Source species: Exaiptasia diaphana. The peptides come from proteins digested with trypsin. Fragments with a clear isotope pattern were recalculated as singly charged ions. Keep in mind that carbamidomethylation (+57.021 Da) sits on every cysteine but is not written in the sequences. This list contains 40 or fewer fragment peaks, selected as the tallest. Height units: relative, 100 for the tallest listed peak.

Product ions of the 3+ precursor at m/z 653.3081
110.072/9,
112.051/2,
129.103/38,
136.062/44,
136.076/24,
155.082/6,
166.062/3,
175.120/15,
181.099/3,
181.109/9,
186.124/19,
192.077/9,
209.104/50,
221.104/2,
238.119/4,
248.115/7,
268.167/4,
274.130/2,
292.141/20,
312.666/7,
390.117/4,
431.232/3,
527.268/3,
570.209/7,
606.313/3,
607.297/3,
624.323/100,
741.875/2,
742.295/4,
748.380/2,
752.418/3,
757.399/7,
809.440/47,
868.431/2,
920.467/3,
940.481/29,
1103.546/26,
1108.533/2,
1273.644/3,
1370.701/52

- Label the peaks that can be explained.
  175.120: y1 +R
527.268: y4 +SQH
624.323: y5 +P
312.666: y5 2+
752.418: y6 +K
809.440: y7 +G
940.481: y8 +M
1103.546: y9 +Y
1273.644: y11 +GI
1370.701: y12 +P
209.104: b2 +AH
390.117: b3 +T[Phospho]
742.295: b7
606.313: y5-H2O
607.297: y5-NH3
292.141: b3-H3PO4
570.209: b5-H2O
757.399: b8-H3PO4
920.467: b9-H3PO4
1108.533: b11-H3PO4
181.109: a2
155.082: internal-PG
186.124: internal-GK
268.167: internal-PGI
431.232: internal-PGIY
110.072: immonium H
136.076: immonium Y

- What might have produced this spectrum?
  AHT[Phospho]PTPGIYMGKPSQHR
Assignment confidence: very high, 99%

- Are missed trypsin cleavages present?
  No missed sites.

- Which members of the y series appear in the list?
  y1, y4, y5, y6, y7, y8, y9, y11 and y12.